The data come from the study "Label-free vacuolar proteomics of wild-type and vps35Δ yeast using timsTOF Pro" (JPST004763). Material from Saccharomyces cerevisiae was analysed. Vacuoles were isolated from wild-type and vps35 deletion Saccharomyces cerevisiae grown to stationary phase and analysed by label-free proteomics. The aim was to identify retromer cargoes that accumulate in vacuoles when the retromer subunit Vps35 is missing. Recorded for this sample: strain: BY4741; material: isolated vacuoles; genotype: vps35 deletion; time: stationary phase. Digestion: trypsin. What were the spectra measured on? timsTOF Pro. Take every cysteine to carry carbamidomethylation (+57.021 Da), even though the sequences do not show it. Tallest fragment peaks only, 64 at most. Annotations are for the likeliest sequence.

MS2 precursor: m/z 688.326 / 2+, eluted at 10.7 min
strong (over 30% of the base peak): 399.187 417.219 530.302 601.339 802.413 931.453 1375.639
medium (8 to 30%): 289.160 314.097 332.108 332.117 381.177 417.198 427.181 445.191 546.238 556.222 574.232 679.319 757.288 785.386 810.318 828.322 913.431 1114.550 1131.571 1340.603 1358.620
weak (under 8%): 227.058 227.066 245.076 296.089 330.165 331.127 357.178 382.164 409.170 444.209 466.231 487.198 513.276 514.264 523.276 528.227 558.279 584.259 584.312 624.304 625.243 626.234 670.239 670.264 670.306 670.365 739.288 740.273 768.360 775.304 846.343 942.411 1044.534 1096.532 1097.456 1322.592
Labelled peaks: 227.066 = b2-H2O, 245.076 = b2, 289.160 = y2, 314.097 = b3-H2O, 330.165 = internal-SLE, 332.108 = b3, 417.198 = a4, 417.219 = y3, 427.181 = b4-H2O, 444.209 = internal-SLEN, 445.191 = b4, 466.231 = y8^2+, 513.276 = y4-NH3, 514.264 = y9-NH3^2+, 530.302 = y4, 546.238 = a5, 556.222 = b5-H2O, 574.232 = b5, 584.312 = y5-NH3, 601.339 = y5, 670.264 = b6-H2O, 670.365 = y6-H2O, 679.319 = precursor-H2O^2+, 775.304 = b7, 785.386 = y7-NH3, 802.413 = y7, 846.343 = b8, 931.453 = y8, 1044.534 = y9, 1114.550 = y10-NH3, 1131.571 = y10, 1375.639 = precursor
Candidate: EDSLENSALQNR
Est. probability: 99%
Alternatives: none close
Monoisotopic mass: 1374.6375 Da | Matched intensity: 74% | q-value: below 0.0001 | From protein: Phospholipid-transporting ATPase DNF2 (DNF2, Q12675) | Residues: 190-201 | Protein's organism: Saccharomyces cerevisiae | Order taken from the database: E1-D2, N6-S7, N11-R12